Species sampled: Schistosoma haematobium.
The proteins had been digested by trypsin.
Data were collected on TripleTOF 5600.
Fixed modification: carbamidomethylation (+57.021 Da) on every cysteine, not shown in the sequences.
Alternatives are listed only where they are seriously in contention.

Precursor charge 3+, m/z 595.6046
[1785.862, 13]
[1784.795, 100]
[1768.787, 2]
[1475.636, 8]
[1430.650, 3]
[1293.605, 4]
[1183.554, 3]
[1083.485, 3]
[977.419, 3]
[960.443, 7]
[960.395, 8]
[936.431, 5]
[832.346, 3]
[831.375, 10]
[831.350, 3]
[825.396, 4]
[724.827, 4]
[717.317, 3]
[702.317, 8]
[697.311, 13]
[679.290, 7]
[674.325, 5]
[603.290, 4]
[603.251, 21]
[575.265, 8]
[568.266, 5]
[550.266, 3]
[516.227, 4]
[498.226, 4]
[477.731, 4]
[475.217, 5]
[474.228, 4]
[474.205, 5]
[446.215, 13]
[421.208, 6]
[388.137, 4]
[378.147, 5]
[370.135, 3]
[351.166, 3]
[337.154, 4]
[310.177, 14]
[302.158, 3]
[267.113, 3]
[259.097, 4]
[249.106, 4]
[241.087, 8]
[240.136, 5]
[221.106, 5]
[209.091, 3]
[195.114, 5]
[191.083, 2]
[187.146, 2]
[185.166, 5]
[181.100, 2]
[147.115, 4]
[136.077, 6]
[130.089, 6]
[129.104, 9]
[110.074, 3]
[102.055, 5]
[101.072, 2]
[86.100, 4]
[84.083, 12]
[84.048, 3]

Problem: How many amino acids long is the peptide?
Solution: It has 14 residues.

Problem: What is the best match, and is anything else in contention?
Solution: (-17.03)-QPQHEVEEKEEEYK
Assignment confidence: 99%

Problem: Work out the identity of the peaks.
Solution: Q immonium = 101.072 | E immonium = 102.055 | H immonium = 110.074 | y1-H2O = 129.104 | Y immonium = 136.077 | y1 = 147.115 | a2 = 181.100 | b2-H2O = 191.083 | b2 = 209.091 | y2 = 310.177 | b3 = 337.154 | EEE internal = 388.137 | y3-H2O = 421.208 | a4 = 446.215 | b4 = 474.205 | y7²⁺ = 477.731 | EEKE internal = 516.227 | y4 = 568.266 | b5 = 603.251 | a6 = 674.325 | y5-H2O = 679.290 | y5 = 697.311 | b6 = 702.317 | y11²⁺ = 724.827 | y6 = 825.396 | b7 = 831.375 | y7-H2O = 936.431 | b8 = 960.395 | y8 = 1083.485 | y10-H2O = 1293.605 | y11-H2O = 1430.650 | b12 = 1475.636 | parent = 1784.795

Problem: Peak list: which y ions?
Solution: y1, y2, y4, y5, y6, y7, y8 and y11.